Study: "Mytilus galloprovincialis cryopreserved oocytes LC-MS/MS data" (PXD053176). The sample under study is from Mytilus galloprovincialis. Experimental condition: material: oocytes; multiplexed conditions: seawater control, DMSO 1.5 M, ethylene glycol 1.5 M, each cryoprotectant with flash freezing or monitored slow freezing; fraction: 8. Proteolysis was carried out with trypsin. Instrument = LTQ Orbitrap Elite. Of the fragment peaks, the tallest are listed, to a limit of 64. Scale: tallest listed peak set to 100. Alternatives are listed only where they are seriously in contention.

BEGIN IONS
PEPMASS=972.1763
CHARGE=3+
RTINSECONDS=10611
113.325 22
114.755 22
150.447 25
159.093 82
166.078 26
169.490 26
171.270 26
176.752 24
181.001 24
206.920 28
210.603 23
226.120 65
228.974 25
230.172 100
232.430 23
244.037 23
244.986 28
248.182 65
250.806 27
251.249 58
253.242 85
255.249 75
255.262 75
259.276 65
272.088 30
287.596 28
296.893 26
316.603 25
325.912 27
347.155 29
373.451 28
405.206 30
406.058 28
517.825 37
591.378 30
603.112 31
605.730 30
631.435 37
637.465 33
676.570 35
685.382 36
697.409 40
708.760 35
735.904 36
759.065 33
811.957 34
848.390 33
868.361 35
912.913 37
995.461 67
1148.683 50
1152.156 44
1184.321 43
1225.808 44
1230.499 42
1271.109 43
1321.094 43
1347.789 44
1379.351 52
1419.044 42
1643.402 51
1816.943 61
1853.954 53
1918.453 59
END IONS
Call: [+229.1629]-IGC[+57.0215]AC[+57.0215]GFWGDTAVAAPQLIYGTK[+229.1629] 60%; else something else 40%
Neutral mass: 2913.507 Da
Fragment assignments:
* 230.17 = tag ion
* 159.09 = W immonium
* 995.46 = b7
* 1148.68 = y8
* 697.41 = y4
* 848.39 = b6